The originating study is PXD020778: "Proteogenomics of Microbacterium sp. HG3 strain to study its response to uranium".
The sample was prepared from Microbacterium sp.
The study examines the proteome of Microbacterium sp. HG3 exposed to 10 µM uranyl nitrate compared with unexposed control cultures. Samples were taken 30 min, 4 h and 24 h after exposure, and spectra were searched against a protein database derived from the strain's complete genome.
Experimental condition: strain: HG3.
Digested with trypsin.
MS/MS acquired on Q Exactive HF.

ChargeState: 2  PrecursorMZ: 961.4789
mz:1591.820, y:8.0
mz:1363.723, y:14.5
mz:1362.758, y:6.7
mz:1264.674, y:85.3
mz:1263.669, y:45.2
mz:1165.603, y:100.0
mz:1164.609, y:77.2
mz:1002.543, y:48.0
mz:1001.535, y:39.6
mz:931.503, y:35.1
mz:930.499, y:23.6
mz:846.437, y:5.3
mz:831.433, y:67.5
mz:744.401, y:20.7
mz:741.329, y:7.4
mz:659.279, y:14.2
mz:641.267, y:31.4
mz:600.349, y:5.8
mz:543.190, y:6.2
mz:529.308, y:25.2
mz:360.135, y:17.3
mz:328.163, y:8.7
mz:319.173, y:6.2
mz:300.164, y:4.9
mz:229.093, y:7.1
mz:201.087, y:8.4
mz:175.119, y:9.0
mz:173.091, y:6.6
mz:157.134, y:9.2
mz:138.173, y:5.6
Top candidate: EAMGGNVVYAVSGSAPLGSR (prob. 99%)
Modified residues: none
Formula: C81H132N24O28S
Cleavages seen: 11 of 19
Observed mass: 1920.943 Da
Peak identities: 173.091 (a2) | 175.119 (y1) | 201.087 (b2) | 229.093 (internal GGN) | 319.173 (y3) | 328.163 (internal GGNV) | 360.135 (internal MGGN) | 529.308 (y5) | 543.190 (b6-NH3) | 600.349 (y6) | 641.267 (b7-H2O) | 659.279 (b7) | 741.329 (b8-NH3) | 744.401 (y8) | 831.433 (y9) | 930.499 (y10) | 1001.535 (y11) | 1002.543 (y11 isotope) | 1164.609 (y12) | 1165.603 (y12 isotope) | 1263.669 (y13)